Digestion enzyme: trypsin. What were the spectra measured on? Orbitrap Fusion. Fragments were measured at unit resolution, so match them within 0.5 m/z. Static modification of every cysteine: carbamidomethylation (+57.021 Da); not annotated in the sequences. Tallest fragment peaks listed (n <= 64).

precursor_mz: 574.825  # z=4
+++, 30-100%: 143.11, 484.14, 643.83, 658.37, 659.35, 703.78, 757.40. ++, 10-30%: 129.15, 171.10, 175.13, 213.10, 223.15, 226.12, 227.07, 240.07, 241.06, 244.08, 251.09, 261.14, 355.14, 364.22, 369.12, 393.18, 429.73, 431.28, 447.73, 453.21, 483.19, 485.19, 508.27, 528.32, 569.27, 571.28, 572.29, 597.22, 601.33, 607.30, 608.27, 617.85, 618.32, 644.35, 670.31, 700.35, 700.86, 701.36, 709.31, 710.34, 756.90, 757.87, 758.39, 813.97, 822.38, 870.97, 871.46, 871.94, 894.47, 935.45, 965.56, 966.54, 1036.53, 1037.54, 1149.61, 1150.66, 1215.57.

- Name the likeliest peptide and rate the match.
  AVQEQDIIIHLAAHVGGIGLNK
Match probability: 0.99

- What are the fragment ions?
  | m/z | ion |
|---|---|
| 143.11 | a2 |
| 171.10 | b2 |
| 244.08 | y2-17 |
| 261.14 | y2 |
| 431.28 | y4 |
| 447.73 | y9^2 |
| 601.33 | y6 |
| 643.83 | y13^2 |
| 658.37 | y7 |
| 659.35 | y7 13C |
| 700.35 | y14^2 |
| 756.90 | y15^2 |
| 757.40 | y8 |
| 813.97 | y16^2 |
| 870.97 | y17^2 |
| 894.47 | y9 |
| 965.56 | y10 |
| 1036.53 | y11 |
| 1037.54 | y11 13C |
| 1149.61 | y12 |
| 1150.66 | y12 13C |

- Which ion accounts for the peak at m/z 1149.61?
  You are looking at y12 at m/z 1149.61, which corresponds to the last 12 residues (LAAHVGGIGLNK), charge 1+.